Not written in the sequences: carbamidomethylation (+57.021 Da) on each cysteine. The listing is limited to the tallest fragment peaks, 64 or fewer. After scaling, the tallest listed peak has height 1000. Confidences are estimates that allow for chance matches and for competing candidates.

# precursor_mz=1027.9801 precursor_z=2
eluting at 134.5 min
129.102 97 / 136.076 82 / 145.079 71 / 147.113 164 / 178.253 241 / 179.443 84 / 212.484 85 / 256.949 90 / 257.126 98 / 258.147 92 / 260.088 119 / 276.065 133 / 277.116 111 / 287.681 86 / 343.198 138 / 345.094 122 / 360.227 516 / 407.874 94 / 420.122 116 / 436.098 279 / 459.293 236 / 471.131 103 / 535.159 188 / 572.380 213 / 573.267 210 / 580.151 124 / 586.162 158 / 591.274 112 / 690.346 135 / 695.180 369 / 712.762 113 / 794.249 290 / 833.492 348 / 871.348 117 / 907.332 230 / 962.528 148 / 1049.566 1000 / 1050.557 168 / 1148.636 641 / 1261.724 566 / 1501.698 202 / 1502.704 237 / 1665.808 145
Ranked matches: {"SGDCCDVLVSEGGFLVNVK": "99%"}
PTMs: only the fixed ones
Bonds covered: 13 of 18
Source protein: Alpha-carbonic anhydrase domain-containing protein (cah-4, Q21614)
Organism: Caenorhabditis elegans
Measured neutral mass: 2053.946 Da
Identified fragments:
129.102 97 = y1-H2O / 136.076 82 = none / 145.079 71 = none / 147.113 164 = y1 / 178.253 241 = none / 179.443 84 = none / 212.484 85 = none / 256.949 90 = none / 257.126 98 = none / 258.147 92 = none / 260.088 119 = b3 / 276.065 133 = internal DC / 277.116 111 = none / 287.681 86 = none / 343.198 138 = y3-NH3 / 345.094 122 = none / 360.227 516 = y3 / 407.874 94 = none / 420.122 116 = b4 / 436.098 279 = internal DCC / 459.293 236 = y4 / 471.131 103 = none / 535.159 188 = none / 572.380 213 = y5 / 573.267 210 = none / 580.151 124 = b5 / 586.162 158 = none / 591.274 112 = none / 690.346 135 = none / 695.180 369 = b6 / 712.762 113 = none / 794.249 290 = b7 / 833.492 348 = y8 / 871.348 117 = none / 907.332 230 = b8 / 962.528 148 = y9 / 1049.566 1000 = y10 / 1050.557 168 = none / 1148.636 641 = y11 / 1261.724 566 = y12 / 1501.698 202 = none / 1502.704 237 = none / 1665.808 145 = none

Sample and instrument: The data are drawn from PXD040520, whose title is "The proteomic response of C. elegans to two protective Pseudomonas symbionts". Sample from Caenorhabditis elegans. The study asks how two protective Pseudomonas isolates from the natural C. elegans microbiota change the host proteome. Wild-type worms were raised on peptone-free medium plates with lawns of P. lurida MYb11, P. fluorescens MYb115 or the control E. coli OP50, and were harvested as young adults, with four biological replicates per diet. Proteins were cut into peptides with trypsin. MS instrument: Orbitrap Fusion Lumos | fragmentation: HCD.